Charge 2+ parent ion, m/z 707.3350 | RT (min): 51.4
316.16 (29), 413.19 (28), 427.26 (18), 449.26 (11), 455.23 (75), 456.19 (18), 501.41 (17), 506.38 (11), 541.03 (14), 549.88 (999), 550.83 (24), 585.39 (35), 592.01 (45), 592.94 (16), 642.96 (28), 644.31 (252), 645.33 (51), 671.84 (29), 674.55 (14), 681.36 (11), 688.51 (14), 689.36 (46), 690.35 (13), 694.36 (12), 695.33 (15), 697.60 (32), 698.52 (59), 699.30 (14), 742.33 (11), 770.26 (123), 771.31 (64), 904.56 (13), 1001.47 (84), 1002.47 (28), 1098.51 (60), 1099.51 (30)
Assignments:
y6: 644.31
y9: 1001.47
y10: 1098.51
y10++: 549.88
y11++: 585.39
y12++: 642.96
b3: 316.16
b4: 413.19
b7: 770.26
prec-H2O++: 698.52
y6 isotope: 645.33
b7 isotope: 771.31
y9 isotope: 1002.47
y10 isotope: 1099.51
Best match: [Acetyl]-SDAPPPYPGNQTK
Certainty: very strong, 99%
Modified residues: acetylation on the N-terminus
Monoisotopic mass: 1412.6572 Da
Precursor error: -1.2 ppm
Intensity explained: 80%
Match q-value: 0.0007
Residues whose order the peaks leave open: P5-Y7, P8-K13

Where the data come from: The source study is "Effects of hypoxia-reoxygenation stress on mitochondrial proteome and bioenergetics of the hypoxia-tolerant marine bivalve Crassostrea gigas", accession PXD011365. The biological source of the sample is Magallana gigas. Protease: trypsin. The peptide ions were fragmented by CID. Fragment masses are of low resolution, good to about 0.5 m/z.